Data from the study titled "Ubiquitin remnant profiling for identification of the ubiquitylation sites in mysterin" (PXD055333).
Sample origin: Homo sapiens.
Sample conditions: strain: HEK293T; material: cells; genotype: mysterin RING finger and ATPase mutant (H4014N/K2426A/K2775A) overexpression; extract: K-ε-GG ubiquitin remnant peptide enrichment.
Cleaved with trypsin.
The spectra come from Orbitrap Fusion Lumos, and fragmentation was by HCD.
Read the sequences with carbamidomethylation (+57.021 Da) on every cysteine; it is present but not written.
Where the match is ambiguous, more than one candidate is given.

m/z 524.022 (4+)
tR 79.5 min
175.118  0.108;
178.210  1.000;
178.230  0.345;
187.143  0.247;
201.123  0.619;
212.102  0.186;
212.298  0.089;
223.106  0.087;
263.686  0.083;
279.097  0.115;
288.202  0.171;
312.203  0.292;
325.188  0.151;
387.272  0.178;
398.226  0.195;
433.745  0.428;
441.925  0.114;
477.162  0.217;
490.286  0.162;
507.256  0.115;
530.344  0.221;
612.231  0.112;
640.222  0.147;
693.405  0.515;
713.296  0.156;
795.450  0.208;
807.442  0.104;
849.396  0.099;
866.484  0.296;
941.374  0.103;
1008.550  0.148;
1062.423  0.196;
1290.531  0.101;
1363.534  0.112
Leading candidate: ESYDYLK(gg)TLAGDVHIVR
Posterior probability: 0.90
Monoisotopic mass: 2092.0589 Da
Explained intensity: 30%
Cleavages seen: 6 of 16
Protein match: Vacuolar protein sorting-associated protein 29 (VPS29, Q9UBQ0)
Position in protein: 44-60
Species: Homo sapiens
Neutral mass: 2092.059 Da
What each peak is: y1 175.118, y5²⁺ 312.203, y3 387.272, y7²⁺ 398.226, y8²⁺ 433.745, b4-H2O 477.162, y9²⁺ 490.286, b5-H2O 640.222, y7 795.450, y8 866.484